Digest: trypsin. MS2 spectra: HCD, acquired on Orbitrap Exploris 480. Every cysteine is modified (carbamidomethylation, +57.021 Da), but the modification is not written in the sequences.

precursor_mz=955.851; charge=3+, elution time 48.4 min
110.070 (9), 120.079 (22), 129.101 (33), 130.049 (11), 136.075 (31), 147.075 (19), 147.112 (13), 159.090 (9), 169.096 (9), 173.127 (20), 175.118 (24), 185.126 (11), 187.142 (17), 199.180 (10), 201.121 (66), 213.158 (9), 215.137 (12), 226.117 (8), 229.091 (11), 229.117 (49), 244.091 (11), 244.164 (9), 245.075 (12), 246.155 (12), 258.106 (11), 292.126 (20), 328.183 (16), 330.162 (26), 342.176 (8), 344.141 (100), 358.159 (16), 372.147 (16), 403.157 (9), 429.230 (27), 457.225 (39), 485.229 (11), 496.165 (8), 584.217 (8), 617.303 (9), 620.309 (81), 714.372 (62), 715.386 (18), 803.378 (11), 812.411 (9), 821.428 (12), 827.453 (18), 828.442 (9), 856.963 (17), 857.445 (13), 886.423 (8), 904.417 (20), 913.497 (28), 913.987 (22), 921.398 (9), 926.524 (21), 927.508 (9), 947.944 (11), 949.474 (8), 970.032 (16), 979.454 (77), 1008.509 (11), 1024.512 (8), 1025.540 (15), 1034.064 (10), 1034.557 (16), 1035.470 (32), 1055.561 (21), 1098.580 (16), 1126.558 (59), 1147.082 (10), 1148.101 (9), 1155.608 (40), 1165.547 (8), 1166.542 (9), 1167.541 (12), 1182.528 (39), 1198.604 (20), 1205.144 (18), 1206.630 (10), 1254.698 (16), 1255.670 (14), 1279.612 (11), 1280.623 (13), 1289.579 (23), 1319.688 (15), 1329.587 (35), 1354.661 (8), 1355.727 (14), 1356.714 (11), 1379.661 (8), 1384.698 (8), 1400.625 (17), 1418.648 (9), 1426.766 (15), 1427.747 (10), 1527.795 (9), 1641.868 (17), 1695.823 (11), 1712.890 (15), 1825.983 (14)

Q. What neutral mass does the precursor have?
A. From (m/z − 1.00728) × 3 we get 2864.531 Da.

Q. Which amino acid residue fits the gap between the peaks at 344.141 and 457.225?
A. Observed 113.084, residue mass 113.084, matched to leucine or isoleucine (L/I).

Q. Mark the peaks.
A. y1+ = 175.118; a2+ = 201.121; b2+ = 229.117; y2+ = 246.155; DLV internal = 328.183; b3+ = 344.141; EDL internal = 358.159; NEQ internal = 372.147; a4+ = 429.230; b4+ = 457.225; NEQI internal = 485.229; y6+ = 714.372; y15++ = 821.428; y7+ = 827.453; y16++ = 856.963; y17++ = 913.497; y8+ = 926.524; y18++ = 970.032; y19-NH3++ = 1025.540; y19++ = 1034.064; y19++ isotope = 1034.557; y9+ = 1055.561; y20++ = 1098.580; y21-NH3++ = 1147.082; y21++ = 1155.608; y22++ = 1205.144; b11-H2O+ = 1206.630; y11+ = 1254.698; y12+ = 1355.727; y13+ = 1426.766; y15+ = 1641.868; y16+ = 1712.890; y17+ = 1825.983

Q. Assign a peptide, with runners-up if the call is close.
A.
* VEDLVNEQILANTATKAEVLPLEEAR, 0.90

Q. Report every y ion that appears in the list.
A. y1, y2, y6, y7, y8, y9, y11, y12, y13, y15, y16, y17, y18, y19, y20, y21 and y22.